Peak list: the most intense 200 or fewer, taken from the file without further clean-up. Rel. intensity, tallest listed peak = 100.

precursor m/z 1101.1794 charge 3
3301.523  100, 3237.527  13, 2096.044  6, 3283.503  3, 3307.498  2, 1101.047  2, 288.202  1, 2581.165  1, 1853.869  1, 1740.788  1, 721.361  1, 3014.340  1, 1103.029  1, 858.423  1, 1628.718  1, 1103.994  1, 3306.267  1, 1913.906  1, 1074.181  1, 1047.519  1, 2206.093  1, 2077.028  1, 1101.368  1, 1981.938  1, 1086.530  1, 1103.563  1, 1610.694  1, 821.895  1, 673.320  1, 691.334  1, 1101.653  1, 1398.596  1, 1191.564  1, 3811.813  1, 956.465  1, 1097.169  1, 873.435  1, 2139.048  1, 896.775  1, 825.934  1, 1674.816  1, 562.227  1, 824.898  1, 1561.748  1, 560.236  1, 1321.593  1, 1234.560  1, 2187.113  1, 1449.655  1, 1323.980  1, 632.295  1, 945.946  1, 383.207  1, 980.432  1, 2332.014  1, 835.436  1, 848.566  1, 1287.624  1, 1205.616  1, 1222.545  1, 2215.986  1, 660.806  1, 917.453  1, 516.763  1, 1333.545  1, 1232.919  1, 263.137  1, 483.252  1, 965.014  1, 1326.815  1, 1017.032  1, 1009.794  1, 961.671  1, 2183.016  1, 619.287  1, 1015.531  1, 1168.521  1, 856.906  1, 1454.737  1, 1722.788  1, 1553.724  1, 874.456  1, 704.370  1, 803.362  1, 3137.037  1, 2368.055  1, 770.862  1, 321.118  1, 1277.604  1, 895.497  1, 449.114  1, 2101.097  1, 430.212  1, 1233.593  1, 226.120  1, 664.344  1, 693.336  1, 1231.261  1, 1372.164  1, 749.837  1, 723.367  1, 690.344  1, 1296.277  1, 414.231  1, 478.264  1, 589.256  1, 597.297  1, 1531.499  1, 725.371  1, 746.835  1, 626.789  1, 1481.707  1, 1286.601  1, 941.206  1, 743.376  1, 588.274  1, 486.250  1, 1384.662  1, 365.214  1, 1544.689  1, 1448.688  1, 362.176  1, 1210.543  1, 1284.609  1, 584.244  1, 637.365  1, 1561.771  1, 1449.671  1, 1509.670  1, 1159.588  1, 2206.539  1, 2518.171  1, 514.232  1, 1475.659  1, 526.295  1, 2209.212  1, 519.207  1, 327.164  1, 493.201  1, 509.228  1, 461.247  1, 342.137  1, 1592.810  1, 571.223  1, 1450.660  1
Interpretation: GRPGWHIEC(+57.02)SAM(+15.99)AGTLLGASM(+15.99)DIHGGGFDLR (possible)
Marked peaks: 288.20 [y2+] | 486.25 [y9++] | 660.81 [y12++] | 664.34 [y6+] | 691.33 [b6+] | 721.36 [y7+] | 858.42 [y8+] | 1086.53 [y10+] | 1384.66 [y14-CH4SO+] | 1398.60 [b12+] | 1544.69 [y29++] | 1561.75 [y15+] | 1674.82 [y16+] | 1722.79 [b16-H2O+] | 1740.79 [b16+] | 1853.87 [b17+] | 1981.94 [b19+] | 2215.99 [b21+] | 2581.17 [b24+] | 3014.34 [b29+] | 3301.52 [prec+]

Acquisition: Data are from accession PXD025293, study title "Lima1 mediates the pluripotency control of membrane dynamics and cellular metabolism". Sample species: Mus musculus. The proteins had been digested by trypsin. MS used: timsTOF Pro. Charge deconvolution was applied to those fragments whose charge was readable.